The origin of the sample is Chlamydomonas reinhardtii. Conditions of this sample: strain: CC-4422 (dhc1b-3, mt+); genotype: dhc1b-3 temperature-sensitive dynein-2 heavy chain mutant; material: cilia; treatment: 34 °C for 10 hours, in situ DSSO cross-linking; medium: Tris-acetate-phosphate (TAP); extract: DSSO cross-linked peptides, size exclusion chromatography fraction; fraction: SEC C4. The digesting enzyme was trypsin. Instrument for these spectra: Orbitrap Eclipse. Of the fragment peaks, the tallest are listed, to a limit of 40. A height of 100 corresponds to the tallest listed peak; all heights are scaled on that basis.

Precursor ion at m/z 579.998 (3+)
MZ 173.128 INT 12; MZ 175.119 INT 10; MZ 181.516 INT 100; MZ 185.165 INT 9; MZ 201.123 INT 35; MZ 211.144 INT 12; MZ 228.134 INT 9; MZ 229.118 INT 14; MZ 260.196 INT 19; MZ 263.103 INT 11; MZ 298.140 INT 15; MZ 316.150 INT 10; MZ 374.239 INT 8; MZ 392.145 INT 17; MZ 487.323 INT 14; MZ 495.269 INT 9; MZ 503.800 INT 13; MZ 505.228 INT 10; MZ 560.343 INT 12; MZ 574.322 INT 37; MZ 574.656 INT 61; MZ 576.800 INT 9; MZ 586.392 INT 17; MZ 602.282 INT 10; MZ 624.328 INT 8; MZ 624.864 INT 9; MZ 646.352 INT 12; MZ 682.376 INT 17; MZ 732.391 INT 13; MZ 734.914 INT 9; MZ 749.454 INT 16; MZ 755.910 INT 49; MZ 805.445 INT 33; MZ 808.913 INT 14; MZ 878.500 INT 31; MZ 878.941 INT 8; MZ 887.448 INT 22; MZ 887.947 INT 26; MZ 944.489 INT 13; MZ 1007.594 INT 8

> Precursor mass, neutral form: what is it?
1736.972 Da, from (m/z − 1.00728) × 3.

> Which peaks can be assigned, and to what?
211.144  b2-NH3
228.134  internal LN
260.196  y2
263.103  internal FD
374.239  y3
392.145  internal FDE
487.323  y4
495.269  b8(2+)
503.800  y8(2+)
505.228  internal FDEI
560.343  y9(2+)
574.322  precursor-NH3(3+)
574.656  precursor-NH3(3+) isotope
576.800  b9(2+)
586.392  y5
602.282  b5-NH3
624.864  y10(2+)
682.376  y11(2+)
732.391  b6
749.454  y6
755.910  y12(2+)
805.445  y13(2+)
878.500  y7

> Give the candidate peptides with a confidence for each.
KVFDEIKEYVLNLK
Confidence: near certain

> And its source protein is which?
Fungal lipase-type domain-containing protein (CHLRE_09g390615v5, A0A2K3DE56), residues 233 to 246.